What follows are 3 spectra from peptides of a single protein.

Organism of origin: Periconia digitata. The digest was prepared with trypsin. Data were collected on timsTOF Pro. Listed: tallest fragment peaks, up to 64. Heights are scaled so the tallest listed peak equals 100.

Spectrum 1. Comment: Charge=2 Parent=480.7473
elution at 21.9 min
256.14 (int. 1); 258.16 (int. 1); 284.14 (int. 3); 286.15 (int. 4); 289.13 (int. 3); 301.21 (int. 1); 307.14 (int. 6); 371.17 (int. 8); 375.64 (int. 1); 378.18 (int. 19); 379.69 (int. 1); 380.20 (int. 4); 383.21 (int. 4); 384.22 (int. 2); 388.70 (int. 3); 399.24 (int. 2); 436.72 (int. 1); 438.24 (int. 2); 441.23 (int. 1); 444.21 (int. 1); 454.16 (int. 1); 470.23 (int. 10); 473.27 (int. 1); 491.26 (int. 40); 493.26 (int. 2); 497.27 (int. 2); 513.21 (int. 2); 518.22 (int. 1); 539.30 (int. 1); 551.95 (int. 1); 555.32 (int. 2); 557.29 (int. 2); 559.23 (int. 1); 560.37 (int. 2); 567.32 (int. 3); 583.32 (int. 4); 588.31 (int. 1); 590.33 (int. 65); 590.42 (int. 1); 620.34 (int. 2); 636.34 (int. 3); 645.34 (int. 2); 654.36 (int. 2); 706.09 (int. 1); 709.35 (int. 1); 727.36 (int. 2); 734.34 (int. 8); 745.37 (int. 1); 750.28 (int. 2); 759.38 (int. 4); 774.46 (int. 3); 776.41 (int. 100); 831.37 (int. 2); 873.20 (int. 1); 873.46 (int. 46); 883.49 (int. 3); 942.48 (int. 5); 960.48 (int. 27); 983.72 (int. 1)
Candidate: SPWVIAC(cam)K - secure, 99%
Fragment annotation: int. WV-CO = 258.16 | int. PW = 284.14 | int. WV = 286.15 | y2-H2O = 289.13 | y2 = 307.14 | b3 = 371.17 | y3 = 378.18 | y6-NH3(2+) = 380.20 | y6(2+) = 388.70 | b4 = 470.23 | y4 = 491.26 | int. PWVIA = 567.32 | b5 = 583.32 | y5 = 590.33 | b6-H2O = 636.34 | b6 = 654.36 | y6-NH3 = 759.38 | y6 = 776.41 | y7 = 873.46 | precursor = 960.48

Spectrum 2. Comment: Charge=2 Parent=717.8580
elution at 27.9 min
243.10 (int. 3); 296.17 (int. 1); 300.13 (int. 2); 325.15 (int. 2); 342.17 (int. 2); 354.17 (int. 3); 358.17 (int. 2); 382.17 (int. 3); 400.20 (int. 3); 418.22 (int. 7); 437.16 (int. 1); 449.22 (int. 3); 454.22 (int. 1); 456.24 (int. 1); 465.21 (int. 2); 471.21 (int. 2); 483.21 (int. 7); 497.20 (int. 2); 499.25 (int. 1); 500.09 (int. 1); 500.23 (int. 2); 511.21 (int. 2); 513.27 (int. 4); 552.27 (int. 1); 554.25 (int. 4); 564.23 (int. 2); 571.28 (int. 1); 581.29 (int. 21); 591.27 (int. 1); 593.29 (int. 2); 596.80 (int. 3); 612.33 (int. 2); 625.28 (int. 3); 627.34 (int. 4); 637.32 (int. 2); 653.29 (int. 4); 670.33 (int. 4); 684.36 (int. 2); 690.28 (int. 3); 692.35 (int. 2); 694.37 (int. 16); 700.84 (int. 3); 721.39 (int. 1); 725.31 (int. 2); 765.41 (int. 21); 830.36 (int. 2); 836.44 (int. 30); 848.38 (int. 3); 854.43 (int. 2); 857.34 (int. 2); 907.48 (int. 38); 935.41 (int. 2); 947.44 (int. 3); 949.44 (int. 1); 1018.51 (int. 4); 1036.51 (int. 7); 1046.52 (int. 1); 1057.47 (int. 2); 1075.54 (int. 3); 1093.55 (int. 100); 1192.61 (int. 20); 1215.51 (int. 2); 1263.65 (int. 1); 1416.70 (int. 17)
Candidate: GNAVGEAAALYGDVK - secure, 99%
Fragment annotation: b3 = 243.10 | b4-NH3 = 325.15 | b4 = 342.17 | b5-NH3 = 382.17 | y4 = 418.22 | b6-NH3 = 511.21 | y5 = 581.29 | y12(2+) = 596.80 | b8-NH3 = 653.29 | y6 = 694.37 | y7 = 765.41 | y8 = 836.44 | b10 = 854.43 | y9 = 907.48 | y10-H2O = 1018.51 | y10 = 1036.51 | b12-NH3 = 1057.47 | y11-H2O = 1075.54 | y11 = 1093.55 | y12 = 1192.61 | y13 = 1263.65

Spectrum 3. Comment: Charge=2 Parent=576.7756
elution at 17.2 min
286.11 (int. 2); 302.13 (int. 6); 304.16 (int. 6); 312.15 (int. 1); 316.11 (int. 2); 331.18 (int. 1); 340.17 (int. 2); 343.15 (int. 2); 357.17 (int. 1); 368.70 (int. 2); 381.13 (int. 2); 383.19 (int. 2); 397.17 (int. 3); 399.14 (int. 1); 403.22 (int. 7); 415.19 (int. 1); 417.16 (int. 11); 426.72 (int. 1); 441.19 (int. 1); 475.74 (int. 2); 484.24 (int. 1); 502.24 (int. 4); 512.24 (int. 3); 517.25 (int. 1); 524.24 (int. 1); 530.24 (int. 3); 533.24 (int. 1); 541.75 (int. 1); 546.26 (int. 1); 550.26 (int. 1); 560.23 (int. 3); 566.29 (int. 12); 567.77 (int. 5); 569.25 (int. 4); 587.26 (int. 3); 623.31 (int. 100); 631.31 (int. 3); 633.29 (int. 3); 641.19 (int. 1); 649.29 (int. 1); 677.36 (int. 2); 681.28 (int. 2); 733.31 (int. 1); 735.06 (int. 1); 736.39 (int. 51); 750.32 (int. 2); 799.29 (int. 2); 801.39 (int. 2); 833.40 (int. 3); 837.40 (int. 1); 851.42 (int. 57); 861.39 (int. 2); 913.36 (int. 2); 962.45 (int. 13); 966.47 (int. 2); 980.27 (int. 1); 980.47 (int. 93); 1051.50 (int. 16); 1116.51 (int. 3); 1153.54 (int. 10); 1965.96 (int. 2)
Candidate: TAEDLGYVER - secure, 99%
Fragment annotation: b3 = 302.13 | y2 = 304.16 | y5(2+) = 312.15 | y6(2+) = 368.70 | y3 = 403.22 | b4 = 417.16 | a5 = 502.24 | b5-H2O = 512.24 | y9-H2O(2+) = 517.25 | b5 = 530.24 | y4 = 566.29 | precursor-H2O(2+) = 567.77 | b6-H2O = 569.25 | b6 = 587.26 | y5 = 623.31 | y6 = 736.39 | b7 = 750.32 | y7-H2O = 833.40 | y7 = 851.42 | y8-H2O = 962.45 | y8 = 980.47 | y9 = 1051.50

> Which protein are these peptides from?
Amino acid permease/ SLC12A domain-containing protein (PDIGIT_LOCUS5441, A0A9W4XI21).

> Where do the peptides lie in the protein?
GNAVGEAAALYGDVK (29-43), TAEDLGYVER (44-53), SPWVIACK (328-335).

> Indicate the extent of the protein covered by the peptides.
Residues covered: 33; residues in the protein: 564; coverage: 6%.